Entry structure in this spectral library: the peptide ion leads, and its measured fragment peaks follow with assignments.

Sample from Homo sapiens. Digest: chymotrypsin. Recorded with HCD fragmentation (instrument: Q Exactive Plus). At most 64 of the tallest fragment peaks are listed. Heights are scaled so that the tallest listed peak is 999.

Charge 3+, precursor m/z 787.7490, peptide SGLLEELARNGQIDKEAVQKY
[129.1020, 687]
[136.0754, 78] "imm Y"
[145.0604, 65] "b2"
[182.0809, 83] "y1"
[210.0248, 56]
[213.1228, 118]
[239.1497, 142]
[240.1334, 221] "b3-18"
[243.1332, 86] "int. LE"
[257.1601, 84] "int. QK"
[258.1441, 999] "b3"
[293.1482, 53] "y2-17"
[310.1752, 380] "y2"
[343.2331, 84] "a4"
[371.2282, 147] "b4"
[372.1773, 53] "int. LEE"
[387.1869, 53]
[420.2232, 80] "y3-18"
[421.2071, 95] "y3-17"
[433.2416, 64] "y7^2"
[438.2329, 90] "y3"
[482.2599, 55] "b5-18"
[500.2703, 84] "b5"
[543.2766, 58]
[608.3404, 73] "y5"
[629.3125, 68] "b6"
[702.0377, 93] "y18^3"
[719.8894, 53]
[737.3806, 62] "y6"
[774.9070, 66] "y13^2"
[776.4233, 86]
[782.0773, 120] "parent-17^3"
[810.4255, 126] "y14^2"
[832.4352, 59]
[840.9515, 112]
[841.4481, 137]
[865.4741, 107] "y7"
[866.9692, 147] "y15^2"
[868.4532, 64] "b16-18^2"
[877.4573, 57] "b16^2"
[896.9649, 69]
[898.4527, 65]
[905.4738, 194]
[912.9726, 76] "b17^2"
[922.9790, 68] "y16-17^2"
[931.4900, 272] "y16^2"
[954.0025, 58] "b18-17^2"
[962.0159, 128]
[962.5126, 180] "b18^2"
[969.5296, 80] "b9"
[980.5003, 97] "y8"
[987.0081, 70] "y17-18^2"
[987.5027, 133] "y17-17^2"
[996.0112, 480] "y17^2"
[1011.5165, 55]
[1026.5359, 98] "b19^2"
[1044.0411, 53] "y18-17^2"
[1052.5544, 332] "y18^2"
[1093.5875, 57] "y9"
[1126.5521, 52]
[1239.6338, 54]
[1268.6567, 91] "b12"
[1381.7439, 68] "b13"
[1496.7653, 86] "b14"
Conf.: almost certain, 99%

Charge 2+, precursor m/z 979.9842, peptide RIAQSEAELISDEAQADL
[101.0713, 96] "imm Q"
[102.0552, 94] "imm E"
[120.0805, 79]
[129.1020, 226]
[132.1019, 80] "y1"
[136.0755, 96]
[178.0533, 54]
[183.0767, 62] "int. EA-18"
[200.1027, 218] "int. AQ"
[201.0865, 92] "int. EA"
[201.1231, 72] "int. IS"
[203.0659, 129] "int. SD"
[210.0246, 117]
[229.1534, 56]
[245.0768, 111] "int. DE"
[247.1288, 69] "y2"
[271.1406, 71] "int. AQA"
[298.1013, 72] "int. DEA-18"
[311.1342, 90] "int. EAQ-18"
[315.1302, 132] "int. QAD"
[316.1142, 84] "int. DEA"
[329.1440, 60] "int. EAQ"
[332.1086, 220] "int. SDE"
[341.2285, 66] "b3"
[369.1416, 54]
[385.1347, 62]
[386.1660, 82] "int. AQAD"
[403.1456, 175] "int. SDEA"
[420.1703, 56]
[428.2108, 126] "y4-18"
[445.1898, 57] "int. ISDE"
[446.2264, 147] "y4"
[469.2860, 94] "b4"
[499.7662, 189] "b9^2"
[516.2215, 55]
[531.2025, 147]
[556.3106, 186] "b5"
[590.8171, 52] "b11-18^2"
[599.8263, 72] "b11^2"
[602.2416, 113]
[644.2880, 51]
[648.3312, 77] "b12-18^2"
[685.3636, 126] "b6"
[717.2684, 102]
[721.8574, 71] "b13^2"
[722.3630, 145]
[756.4087, 125] "b7"
[757.3793, 112] "b14^2"
[757.8699, 53]
[853.4288, 65]
[856.9241, 146] "b16^2"
[857.9120, 70]
[859.4323, 103]
[885.4439, 439] "b8"
[970.5285, 68] "a9"
[998.5243, 619] "b9"
[1083.6191, 234] "a10"
[1084.6089, 138]
[1111.6090, 999] "b10"
[1198.6443, 209] "b11"
[1199.6328, 128]
[1313.6633, 155] "b12"
[1442.7078, 203] "b13"
[1513.7446, 243] "b14"
Conf.: almost certain, 99%

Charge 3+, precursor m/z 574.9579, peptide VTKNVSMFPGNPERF
[103.0542, 51]
[104.0529, 136] "imm M"
[105.0660, 29]
[110.0715, 62]
[120.0808, 999] "imm F"
[127.0866, 39] "int. PG-28"
[129.1021, 208]
[132.1018, 35]
[136.0753, 47]
[143.0814, 30]
[155.0812, 172] "int. PG"
[159.0912, 28]
[166.0862, 93] "y1"
[173.1282, 92] "a2"
[182.0811, 28]
[185.1651, 31]
[186.1237, 33] "int. NV-28"
[188.0702, 64]
[201.1231, 115] "b2"
[205.0969, 36]
[214.1172, 44] "int. NV"
[216.0975, 35]
[219.0799, 35] "int. SM"
[235.1074, 31]
[241.1290, 32]
[244.1652, 52]
[269.1237, 189] "int. PGN"
[274.6441, 65] "y4^2"
[322.1871, 79] "y2"
[326.1688, 56]
[335.1679, 41]
[398.2424, 30]
[400.1851, 48] "y7-17^2"
[401.2160, 37]
[408.7028, 533] "y7^2"
[425.2438, 29]
[426.2416, 54]
[443.2592, 35] "b4"
[451.2301, 29] "y3"
[453.7129, 30]
[482.2367, 54] "y8^2"
[527.2940, 28]
[531.2531, 47] "y4-17"
[548.2819, 459] "y4"
[557.3114, 33]
[560.2848, 52]
[629.3614, 82] "b6"
[645.2968, 34] "y5-17"
[661.3279, 51]
[662.3244, 194] "y5"
[669.3312, 71]
[707.3557, 53]
[719.3452, 405] "y6"
[730.3156, 58]
[742.3886, 59] "b7-18"
[755.3685, 33]
[760.4012, 165] "b7"
[790.3912, 30]
[799.3693, 83] "y7-17"
[808.3961, 43]
[816.3978, 984] "y7"
[889.4533, 33] "b8-18"
[907.4636, 77] "b8"
[963.4711, 62] "y8"
Conf.: almost certain, 99%